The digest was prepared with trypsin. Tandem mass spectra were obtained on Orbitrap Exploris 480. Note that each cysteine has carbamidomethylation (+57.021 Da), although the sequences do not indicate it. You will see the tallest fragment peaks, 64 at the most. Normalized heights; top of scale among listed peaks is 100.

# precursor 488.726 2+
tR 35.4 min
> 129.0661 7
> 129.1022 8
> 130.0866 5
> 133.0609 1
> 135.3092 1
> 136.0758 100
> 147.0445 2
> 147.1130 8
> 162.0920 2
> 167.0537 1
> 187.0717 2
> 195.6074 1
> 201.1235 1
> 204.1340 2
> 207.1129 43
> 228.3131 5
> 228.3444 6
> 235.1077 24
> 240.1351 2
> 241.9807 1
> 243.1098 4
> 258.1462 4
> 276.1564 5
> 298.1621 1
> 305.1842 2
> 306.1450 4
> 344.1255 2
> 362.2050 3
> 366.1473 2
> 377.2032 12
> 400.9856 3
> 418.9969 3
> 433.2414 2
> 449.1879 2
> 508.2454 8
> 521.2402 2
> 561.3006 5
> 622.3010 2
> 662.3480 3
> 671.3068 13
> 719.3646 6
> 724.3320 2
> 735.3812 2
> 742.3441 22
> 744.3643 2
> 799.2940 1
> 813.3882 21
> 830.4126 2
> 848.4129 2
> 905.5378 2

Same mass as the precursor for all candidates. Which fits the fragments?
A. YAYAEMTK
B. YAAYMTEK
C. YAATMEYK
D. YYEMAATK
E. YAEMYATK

B: YAAYMTEK.

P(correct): 99%
Annotated peaks:
- 129.1022: y1-H2O
- 130.0866: y1-NH3
- 136.0758: imm Y
- 147.1130: y1
- 207.1129: a2
- 235.1077: b2
- 258.1462: y2-H2O
- 276.1564: y2
- 306.1450: b3
- 366.1473: AYM internal
- 377.2032: y3
- 508.2454: y4
- 671.3068: y5
- 724.3320: y6-H2O
- 742.3441: y6
- 813.3882: y7